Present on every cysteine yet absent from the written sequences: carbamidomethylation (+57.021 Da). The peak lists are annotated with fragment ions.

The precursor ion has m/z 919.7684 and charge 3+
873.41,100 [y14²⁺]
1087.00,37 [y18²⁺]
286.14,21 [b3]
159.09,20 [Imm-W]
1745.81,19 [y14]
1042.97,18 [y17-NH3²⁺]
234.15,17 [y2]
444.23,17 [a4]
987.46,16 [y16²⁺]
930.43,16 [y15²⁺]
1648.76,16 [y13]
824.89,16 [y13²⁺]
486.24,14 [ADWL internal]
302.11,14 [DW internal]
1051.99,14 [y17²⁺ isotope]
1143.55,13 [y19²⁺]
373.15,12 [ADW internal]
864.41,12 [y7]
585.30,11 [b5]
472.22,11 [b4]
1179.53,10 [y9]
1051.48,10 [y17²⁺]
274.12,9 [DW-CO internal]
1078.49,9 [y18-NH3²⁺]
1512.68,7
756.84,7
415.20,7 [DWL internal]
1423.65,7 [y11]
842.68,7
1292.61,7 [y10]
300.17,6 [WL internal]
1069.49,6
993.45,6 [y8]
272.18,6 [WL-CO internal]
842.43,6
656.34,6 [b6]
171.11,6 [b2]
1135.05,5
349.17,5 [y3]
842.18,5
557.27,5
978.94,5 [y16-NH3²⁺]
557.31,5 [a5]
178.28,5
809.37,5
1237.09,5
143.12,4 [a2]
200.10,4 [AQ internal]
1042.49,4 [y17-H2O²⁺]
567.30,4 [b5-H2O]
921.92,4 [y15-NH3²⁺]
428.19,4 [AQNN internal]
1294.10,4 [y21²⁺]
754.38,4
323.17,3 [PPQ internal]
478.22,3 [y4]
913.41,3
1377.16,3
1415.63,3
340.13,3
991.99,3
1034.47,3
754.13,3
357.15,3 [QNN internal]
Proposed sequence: VADWLAQNNPPQMLWERTEEDSK
How sure: 99%
PTMs: none | Chemical formula: C120H181N33O40S | Monoisotopic mass: 2756.2864 Da | Error: -1.1 ppm | Bonds covered: 17 of 22 | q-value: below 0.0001 | Species: Homo sapiens

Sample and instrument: Organisms in this study: Homo sapiens and Mus musculus. The proteins had been digested by trypsin. The spectra come from Orbitrap Fusion Lumos, and fragmentation was by HCD.